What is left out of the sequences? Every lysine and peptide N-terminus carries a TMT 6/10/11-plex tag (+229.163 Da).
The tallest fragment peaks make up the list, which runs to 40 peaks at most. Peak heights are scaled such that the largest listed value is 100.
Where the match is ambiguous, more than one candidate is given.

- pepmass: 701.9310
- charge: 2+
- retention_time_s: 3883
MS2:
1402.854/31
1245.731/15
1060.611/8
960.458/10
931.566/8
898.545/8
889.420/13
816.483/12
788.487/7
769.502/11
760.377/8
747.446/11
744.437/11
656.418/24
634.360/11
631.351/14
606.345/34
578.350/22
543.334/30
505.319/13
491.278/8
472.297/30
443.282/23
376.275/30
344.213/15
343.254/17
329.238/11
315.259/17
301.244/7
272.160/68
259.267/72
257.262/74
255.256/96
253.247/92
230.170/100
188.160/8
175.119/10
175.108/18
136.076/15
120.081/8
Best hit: IEALLEEK
Est. probability: 99%
Chemical formula: C58[13C]8H113N11[15N]2O19; Calculated monoisotopic mass: 1401.8485 Da; Precursor mass error: -0.7 ppm; Matched intensity: 34%; Cleavages seen: 7 of 7; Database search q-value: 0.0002; Protein: Uncharacterized protein (KIW84_012355, A0A9D5GW67); Position in protein: 374-381; Protein's organism: Pisum sativum; Observed mass: 1401.847 Da
Matched peaks: 230.170 (intact tag) | 315.259 (a1) | 343.254 (b1) | 376.275 (y1) | 472.297 (b2) | 505.319 (y2) | 543.334 (b3) | 634.360 (y3) | 656.418 (b4) | 747.446 (y4) | 769.502 (b5) | 898.545 (b6) | 931.566 (y6) | 1060.611 (y7) | 1402.854 (precursor)

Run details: The origin of the sample is Lathyrus oleraceus subsp. oleraceus. Experimental condition: material: seed protein isolate. Enzyme: trypsin. The mass spectrometer was Q Exactive.